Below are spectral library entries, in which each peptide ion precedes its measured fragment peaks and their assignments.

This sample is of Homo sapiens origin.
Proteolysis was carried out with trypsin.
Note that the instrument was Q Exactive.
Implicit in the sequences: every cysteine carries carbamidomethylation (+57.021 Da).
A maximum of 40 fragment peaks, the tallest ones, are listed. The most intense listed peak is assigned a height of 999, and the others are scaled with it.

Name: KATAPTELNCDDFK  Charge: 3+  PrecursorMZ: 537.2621
120.082	378	imm F
125.278	113	?
129.096	130	?
129.104	999	y1-H2O
130.088	240	y1-NH3
136.077	281	?
147.114	511	y1
156.078	202	?
171.115	105	?
175.121	154	?
186.126	123	?
197.130	108	?
199.182	132	?
228.138	150	LN internal
230.131	161	?
244.095	135	?
275.084	167	NC internal
293.835	124	?
294.185	845	y2
303.176	145	?
342.907	151	?
342.945	146	?
363.768	96	?
372.229	367	b4
391.096	262	CDD internal
524.244	169	y4
528.766	179	?
552.322	151	b6-H2O
681.368	189	b7-H2O
684.270	151	y5
699.378	361	b7
781.294	160	y6-NH3
798.319	364	y6
799.408	204	?
800.399	146	?
1078.632	141	?
Confidence in the match: 0.99